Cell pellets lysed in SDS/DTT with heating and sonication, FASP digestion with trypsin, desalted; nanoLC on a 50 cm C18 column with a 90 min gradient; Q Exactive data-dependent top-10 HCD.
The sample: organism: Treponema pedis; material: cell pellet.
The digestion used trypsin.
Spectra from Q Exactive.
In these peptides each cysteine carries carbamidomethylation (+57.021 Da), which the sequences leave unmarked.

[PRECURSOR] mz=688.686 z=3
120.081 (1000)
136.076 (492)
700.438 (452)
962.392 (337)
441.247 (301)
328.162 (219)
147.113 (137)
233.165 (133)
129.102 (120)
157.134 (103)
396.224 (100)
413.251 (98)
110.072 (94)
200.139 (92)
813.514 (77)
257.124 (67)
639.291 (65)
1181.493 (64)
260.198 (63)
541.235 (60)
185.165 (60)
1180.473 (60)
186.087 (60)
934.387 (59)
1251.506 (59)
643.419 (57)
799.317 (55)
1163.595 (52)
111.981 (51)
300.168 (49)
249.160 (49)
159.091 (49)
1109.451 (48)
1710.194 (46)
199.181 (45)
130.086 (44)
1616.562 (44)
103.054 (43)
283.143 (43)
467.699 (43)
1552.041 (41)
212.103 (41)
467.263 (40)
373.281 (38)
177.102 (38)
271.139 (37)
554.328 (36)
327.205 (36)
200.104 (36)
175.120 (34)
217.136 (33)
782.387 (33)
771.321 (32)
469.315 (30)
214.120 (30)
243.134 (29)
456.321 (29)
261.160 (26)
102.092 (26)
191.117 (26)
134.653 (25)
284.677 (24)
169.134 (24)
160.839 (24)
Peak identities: 147.113 [y1]; 260.198 [y2]; 373.281 [y3]; 643.419 [y7]; 700.438 [y8]; 813.514 [y9]; 639.291 [b6]; 799.317 [b7]; 962.392 [b8]; 1109.451 [b9]; 1180.473 [b10]; 1251.506 [b11]; 129.102 [y1-H2O]; 130.086 [y1-NH3]; 217.136 [a2]; 934.387 [a8]; 186.087 [int(GGA)]; 200.104 [int(GAA)]; 214.120 [int(AAA)]; 257.124 [int(GGAA)]; 271.139 [int(GAAA)]; 327.205 [int(AAAL)]; 110.072 [H immonium]; 120.081 [F immonium]; 136.076 [Y immonium]
Assignment: IMEHGACYFAAIGGAAALIK, 0.99
Modified residues: only the fixed ones
Calculated mass: 2063.0332 Da
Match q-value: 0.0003
From protein: Fumarate hydratase (TPE_2043, S5ZPG6)
Neutral mass: 2063.036 Da
Residues the ladder does not order: I1-A6, G14-A17